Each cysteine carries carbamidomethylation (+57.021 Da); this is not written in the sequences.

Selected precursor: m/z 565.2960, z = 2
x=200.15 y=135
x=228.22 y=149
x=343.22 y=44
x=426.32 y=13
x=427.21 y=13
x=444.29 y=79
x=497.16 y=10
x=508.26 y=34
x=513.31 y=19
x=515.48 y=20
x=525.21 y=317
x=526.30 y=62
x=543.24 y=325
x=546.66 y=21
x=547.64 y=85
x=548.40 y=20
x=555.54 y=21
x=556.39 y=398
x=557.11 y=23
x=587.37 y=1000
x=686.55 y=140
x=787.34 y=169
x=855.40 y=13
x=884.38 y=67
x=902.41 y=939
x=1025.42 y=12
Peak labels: 587.37 = y6, 686.55 = y7 +V, 787.34 = y8 +T, 902.41 = y9 +D, 508.26 = y10^2+ +I, 228.22 = b2 +NI, 343.22 = b3 +D, 444.29 = b4 +T, 543.24 = b5 +V, 855.40 = b8 +PNT, 426.32 = b4-18, 525.21 = b5-18, 515.48 = a5, 200.15 = a2 or y2-18, 556.39 = precursor-18^2+
Candidate: NIDTVPNTGAK
Posterior probability: 0.99
Elemental formula: C47H80N14O18
Calculated monoisotopic mass: 1128.5775 Da
Cleavages seen: 6 of 10
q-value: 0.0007
Peptide ends: one end was not made by the enzyme
Stretches of unproven order: P6-T8, G9-K11

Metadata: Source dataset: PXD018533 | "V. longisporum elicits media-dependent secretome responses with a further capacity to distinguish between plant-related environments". The material is from Verticillium longisporum. The sample: strain: Vl43; material: culture supernatant (exoproteome); medium: simulated xylem medium; time: 4 days in test medium after 4 days pre-culture. Digest: trypsin. The mass spectrometer used was LTQ Orbitrap Velos, with CID as the fragmentation method. Fragments were measured at unit resolution, so match them within 0.5 m/z.